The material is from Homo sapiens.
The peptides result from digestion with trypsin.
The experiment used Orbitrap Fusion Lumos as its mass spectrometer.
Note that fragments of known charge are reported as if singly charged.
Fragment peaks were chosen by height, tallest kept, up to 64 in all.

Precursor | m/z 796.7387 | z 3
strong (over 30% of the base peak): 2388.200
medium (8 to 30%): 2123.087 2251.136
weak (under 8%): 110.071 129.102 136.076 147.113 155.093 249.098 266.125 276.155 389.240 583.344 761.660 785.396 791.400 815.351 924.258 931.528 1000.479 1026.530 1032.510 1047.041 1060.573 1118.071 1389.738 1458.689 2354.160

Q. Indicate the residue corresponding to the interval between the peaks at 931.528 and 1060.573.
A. The separation is 129.045, consistent with glutamate (E) at residue mass 129.043.

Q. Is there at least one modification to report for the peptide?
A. No, none.

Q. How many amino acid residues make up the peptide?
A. The peptide has 20 residues.

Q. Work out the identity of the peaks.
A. 147.11 (y1+ +K), 276.16 (y2+ +E), 389.24 (y3+ +I), 931.53 (y7+), 1060.57 (y8+ +E), 1389.74 (y11+ +SNK), 1026.53 (y17++), 2123.09 (y18+ +A), 2251.14 (y19+ +Q), 266.13 (b2+ +HQ), 815.35 (b7+), 129.10 (y1-H2O+), 249.10 (b2-NH3+), 2388.20 (p+), 110.07 (imm(H))

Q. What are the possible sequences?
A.
* HQAFMAELASNKEWLDKIEK - secure

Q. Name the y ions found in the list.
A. y1, y2, y3, y7, y8, y11, y17, y18 and y19.

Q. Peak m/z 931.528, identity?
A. That's y7+ at m/z 931.528, in other words the last 7 residues (WLDKIEK), charge 1+.